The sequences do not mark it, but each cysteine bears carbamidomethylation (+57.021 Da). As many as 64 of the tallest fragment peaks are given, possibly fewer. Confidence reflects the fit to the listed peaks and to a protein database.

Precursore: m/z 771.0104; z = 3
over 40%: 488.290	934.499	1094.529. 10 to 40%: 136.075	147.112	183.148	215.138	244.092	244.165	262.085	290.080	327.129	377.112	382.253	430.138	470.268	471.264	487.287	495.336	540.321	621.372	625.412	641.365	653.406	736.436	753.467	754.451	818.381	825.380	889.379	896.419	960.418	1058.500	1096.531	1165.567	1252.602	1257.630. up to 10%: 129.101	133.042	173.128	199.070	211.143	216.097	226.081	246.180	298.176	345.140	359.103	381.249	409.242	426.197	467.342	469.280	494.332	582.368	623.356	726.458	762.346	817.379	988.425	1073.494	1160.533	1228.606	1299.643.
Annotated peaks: 147.112 y1 +K | 246.180 y2 +V | 409.242 y3 +Y | 889.379 y7 | 960.418 y8 +A | 1073.494 y9 +I | 1160.533 y10 +S | 244.092 b2 +NE | 345.140 b3 +T | 988.425 b10 | 129.101 y1-H2O | 825.380 y7-CH4SO | 896.419 y8-CH4SO | 1096.531 y10-CH4SO | 226.081 b2-H2O | 327.129 b3-H2O | 426.197 b4-H2O | 216.097 a2 | 136.075 Imm-Y
Leading candidate: NETVGAETDAYSIADM(ox)M(ox)AYVK - 99%
Molecular formula: C97H151N23O38S2; Calculated mass: 2310.0032 Da; Precursor error: +2.7 ppm; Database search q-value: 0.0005; Protein's organism: Pisum sativum; Stretches of unproven order: N1-E2, V4-A10, D15-A18

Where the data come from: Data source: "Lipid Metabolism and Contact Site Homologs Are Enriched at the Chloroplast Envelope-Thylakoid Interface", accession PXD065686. This sample is of Lathyrus oleraceus origin. The sample: material: chloroplast membrane fraction; extract: sucrose gradient membrane fraction, in-gel tryptic digest. Enzymatic digestion was performed using trypsin. Acquisition was done on Orbitrap Eclipse.